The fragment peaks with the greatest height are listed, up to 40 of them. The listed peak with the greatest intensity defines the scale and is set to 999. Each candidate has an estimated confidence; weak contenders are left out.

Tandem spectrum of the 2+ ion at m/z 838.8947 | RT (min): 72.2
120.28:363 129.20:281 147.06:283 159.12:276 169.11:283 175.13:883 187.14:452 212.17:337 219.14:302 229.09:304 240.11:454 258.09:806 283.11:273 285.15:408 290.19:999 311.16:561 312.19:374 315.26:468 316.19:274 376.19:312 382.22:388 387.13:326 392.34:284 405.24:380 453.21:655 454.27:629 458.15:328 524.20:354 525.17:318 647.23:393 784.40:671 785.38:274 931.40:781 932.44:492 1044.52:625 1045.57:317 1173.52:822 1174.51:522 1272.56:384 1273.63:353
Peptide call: EGAFVELFHEIDDR
Confidence in the match: confident, 99%
Intensity explained: 60%
Bond coverage: 10 of 13
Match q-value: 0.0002
Protein match: Phospholipid-transporting ATPase ABCA1 (ABCA1, O95477)
Protein's organism: Homo sapiens
Order not fixed by the main ion series: E1-G2, E10-D12
Fragment assignments: 120.28 = F immonium, 159.12 = a2, 169.11 = b2-H2O, 175.13 = y1, 187.14 = b2, 240.11 = b3-H2O, 258.09 = b3, 290.19 = y2, 387.13 = b4-H2O, 405.24 = y3 or b4, 647.23 = y5, 784.40 = y6, 785.38 = y6 isotope, 931.40 = y7, 932.44 = y7 isotope, 1044.52 = y8, 1045.57 = y8 isotope, 1173.52 = y9, 1174.51 = y9 isotope, 1272.56 = y10, 1273.63 = y10 isotope

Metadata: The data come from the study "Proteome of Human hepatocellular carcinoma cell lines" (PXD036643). Material from Homo sapiens was analysed. The peptides come from proteins digested with trypsin. Spectra from Q Exactive HF, fragmentation method HCD. Fragment tolerance: 0.5 m/z.